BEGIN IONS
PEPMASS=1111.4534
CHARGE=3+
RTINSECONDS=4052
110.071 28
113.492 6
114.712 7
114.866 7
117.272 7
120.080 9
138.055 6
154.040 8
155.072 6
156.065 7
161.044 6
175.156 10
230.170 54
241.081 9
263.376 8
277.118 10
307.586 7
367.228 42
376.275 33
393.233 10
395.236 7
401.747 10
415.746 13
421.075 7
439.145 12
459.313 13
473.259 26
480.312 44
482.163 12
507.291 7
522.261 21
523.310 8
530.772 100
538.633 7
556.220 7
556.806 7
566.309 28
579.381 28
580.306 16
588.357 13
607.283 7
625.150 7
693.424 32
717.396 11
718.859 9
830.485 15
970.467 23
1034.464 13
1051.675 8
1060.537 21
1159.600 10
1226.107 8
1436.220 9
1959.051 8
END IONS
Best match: [+229.1629]-HIVNHDDVFEES[+79.9663]EELS[+79.9663]S[+79.9663]DEEM[+15.9949]K[+229.1629]
Conf.: likely, 70%
Fragment matches:
376.275 y1
523.310 y2
367.228 b1
480.312 b2
579.381 b3
693.424 b4
830.485 b5
415.746 b5^2
473.259 b6^2
1060.537 b7
530.772 b7^2
1159.600 b8
580.306 b8^2
459.313 y2-CH4SO
588.357 y3-CH4SO
717.396 y4-CH4SO
522.261 b7-NH3^2
277.118 int FE
482.163 int NHDD
110.071 imm. H
120.080 imm. F
230.170 whole tag

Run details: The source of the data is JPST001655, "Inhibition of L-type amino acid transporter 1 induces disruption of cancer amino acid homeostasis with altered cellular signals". Sample source (organism): Homo sapiens. Sample details: material: biliary tract cancer cells; strain: KKU-100; time: 30 min; extract: Fe(III)-IMAC phosphopeptide enrichment. Enzyme used for proteolysis: trypsin. Data acquired on Q Exactive.